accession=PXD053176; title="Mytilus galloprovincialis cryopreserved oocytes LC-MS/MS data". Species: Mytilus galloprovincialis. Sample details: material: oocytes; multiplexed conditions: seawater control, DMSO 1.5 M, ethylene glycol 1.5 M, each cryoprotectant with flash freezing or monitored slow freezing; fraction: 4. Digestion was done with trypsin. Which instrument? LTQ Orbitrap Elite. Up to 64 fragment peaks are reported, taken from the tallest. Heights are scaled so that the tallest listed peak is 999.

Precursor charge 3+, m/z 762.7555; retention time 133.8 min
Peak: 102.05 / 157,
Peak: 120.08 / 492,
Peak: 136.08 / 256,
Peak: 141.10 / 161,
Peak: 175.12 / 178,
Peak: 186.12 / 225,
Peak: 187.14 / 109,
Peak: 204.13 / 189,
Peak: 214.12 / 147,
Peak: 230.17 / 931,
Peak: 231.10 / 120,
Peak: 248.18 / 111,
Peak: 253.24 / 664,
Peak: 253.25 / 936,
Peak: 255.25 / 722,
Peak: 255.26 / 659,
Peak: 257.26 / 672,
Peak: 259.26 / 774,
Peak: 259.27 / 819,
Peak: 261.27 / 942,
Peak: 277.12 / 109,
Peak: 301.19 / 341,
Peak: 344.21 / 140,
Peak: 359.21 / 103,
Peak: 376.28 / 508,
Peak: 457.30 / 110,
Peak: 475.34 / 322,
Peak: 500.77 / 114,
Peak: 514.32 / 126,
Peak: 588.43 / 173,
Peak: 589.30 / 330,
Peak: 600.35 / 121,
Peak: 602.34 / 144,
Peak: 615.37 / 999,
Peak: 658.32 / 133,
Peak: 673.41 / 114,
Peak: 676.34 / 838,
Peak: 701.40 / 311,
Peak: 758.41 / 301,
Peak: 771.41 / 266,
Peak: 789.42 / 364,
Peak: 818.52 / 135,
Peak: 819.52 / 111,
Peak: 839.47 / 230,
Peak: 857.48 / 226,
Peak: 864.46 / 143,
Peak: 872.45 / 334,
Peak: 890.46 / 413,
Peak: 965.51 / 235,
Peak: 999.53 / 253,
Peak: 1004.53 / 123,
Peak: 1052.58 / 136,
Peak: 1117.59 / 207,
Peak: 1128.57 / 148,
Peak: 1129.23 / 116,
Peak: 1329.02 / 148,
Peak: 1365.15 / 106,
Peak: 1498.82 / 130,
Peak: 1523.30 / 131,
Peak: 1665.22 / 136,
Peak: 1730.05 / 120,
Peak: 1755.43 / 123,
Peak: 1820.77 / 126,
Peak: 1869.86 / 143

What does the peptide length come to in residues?
It has 19 residues.

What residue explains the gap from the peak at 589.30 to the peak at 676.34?
A difference of 87.04 is observed; it matches serine (S), residue mass 87.03.

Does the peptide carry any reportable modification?
Affirmative: a TMT 6/10/11-plex tag on the N-terminus.

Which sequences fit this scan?
(tmt)-ETESITLNVNVVGTPSQIR 99%

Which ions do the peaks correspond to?
Imm-E 102.05; y1 175.12; intact tag 230.17; b1 359.21; b3 589.30; y5 600.35; b4-H2O 658.32; b4 676.34; y6 701.40; y7 758.41; b5-H2O 771.41; b5 789.42; y8-H2O 839.47; y8 857.48; b6-H2O 872.45; b6 890.46; y10-H2O 1052.58; b8 1117.59

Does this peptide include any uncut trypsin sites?
No.

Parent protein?
Obscurin-RhoGEF (MGAL_10B050380, A0A8B6D3Z8), residues 1512 to 1530.